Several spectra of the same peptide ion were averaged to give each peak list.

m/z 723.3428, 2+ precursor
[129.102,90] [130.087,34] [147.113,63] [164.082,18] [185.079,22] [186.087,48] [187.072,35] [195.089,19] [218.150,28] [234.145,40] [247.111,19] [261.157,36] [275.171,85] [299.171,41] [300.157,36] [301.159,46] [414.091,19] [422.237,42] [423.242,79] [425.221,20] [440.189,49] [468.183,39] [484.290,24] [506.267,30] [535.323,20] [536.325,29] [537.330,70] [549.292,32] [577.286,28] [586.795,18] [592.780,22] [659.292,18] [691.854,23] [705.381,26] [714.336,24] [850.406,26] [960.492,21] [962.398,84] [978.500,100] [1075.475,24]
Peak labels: 129.10 [y1-H2O] | 130.09 [y1-NH3] | 147.11 [y1] | 234.15 [y2] | 440.19 [a5] | 468.18 [b5] | 484.29 [y4] | 586.80 [y10++] | 714.34 [p-H2O++] | 960.49 [y8-H2O] | 962.40 [b9] | 978.50 [y8] | 1075.48 [b10]
Leading candidate: ASDGHPIFDIHSK with a sodium ion in place of a proton (+21.982 Da); the site is not settled
P(correct): 99%

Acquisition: Derived from Escherichia coli. Fragmented by HCD.